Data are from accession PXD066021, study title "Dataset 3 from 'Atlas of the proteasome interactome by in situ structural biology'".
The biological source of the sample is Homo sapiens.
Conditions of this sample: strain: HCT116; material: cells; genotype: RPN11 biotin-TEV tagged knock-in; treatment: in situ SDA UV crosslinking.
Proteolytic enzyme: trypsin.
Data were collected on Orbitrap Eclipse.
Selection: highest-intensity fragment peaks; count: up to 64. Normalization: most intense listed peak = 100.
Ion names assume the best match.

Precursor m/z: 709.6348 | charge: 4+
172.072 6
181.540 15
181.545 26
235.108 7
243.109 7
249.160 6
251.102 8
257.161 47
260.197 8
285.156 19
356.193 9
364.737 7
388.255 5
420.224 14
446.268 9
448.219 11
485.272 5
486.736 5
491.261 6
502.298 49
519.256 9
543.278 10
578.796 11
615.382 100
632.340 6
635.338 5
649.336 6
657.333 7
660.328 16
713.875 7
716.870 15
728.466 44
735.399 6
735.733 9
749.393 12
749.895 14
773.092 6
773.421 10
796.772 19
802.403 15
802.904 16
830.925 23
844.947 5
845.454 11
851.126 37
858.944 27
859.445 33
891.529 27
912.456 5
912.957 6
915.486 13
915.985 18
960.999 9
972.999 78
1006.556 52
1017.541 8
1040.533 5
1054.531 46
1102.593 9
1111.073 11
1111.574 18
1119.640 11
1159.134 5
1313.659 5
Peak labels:
* 260.197 = y2 +LK
* 388.255 = y3 +Q
* 502.298 = y4 +N
* 615.382 = y5 +L
* 728.466 = y6 +L
* 364.737 = y6²⁺
* 891.529 = y7 +Y
* 446.268 = y7²⁺
* 1006.556 = y8 +D
* 1119.640 = y9 +I
* 960.999 = y17²⁺
* 1017.541 = y18²⁺ +I
* 1102.593 = y20²⁺ +GL
* 735.399 = y20³⁺
* 1159.134 = y21²⁺ +L
* 773.092 = y21³⁺
* 796.772 = y22³⁺ +A
* 851.126 = y23³⁺ +Y
* 172.072 = b3 +GGG
* 285.156 = b4 +L
* 448.219 = b5 +Y
* 519.256 = b6 +A
* 632.340 = b7 +L
* 802.403 = b17²⁺
* 858.944 = b18²⁺ +I
* 915.486 = b19²⁺ +I
* 972.999 = b20²⁺ +D
* 1054.531 = b21²⁺ +Y
* 1111.073 = b22²⁺ +L
* 859.445 = b25³⁺ +LNQ
* 485.272 = y4-NH3
* 257.161 = a4
* 420.224 = a5
* 491.261 = a6
* 235.108 = internal YA
* 243.109 = internal NQ
* 356.193 = internal LNQ
* 735.733 = y20³⁺+i
* 773.421 = y21³⁺+i
* 802.904 = b17²⁺+i
* 915.985 = b19²⁺+i
* 1111.574 = b22²⁺+i
Interpretation: GGGLYALGLIHANHGGDIIDYLLNQLK [99%]
Molecular formula: C129H203N35O37
Precursor mass error: +0.8 ppm
Cleavages seen: 16 of 26
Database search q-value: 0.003
Species: Homo sapiens
Neutral mass: 2834.510 Da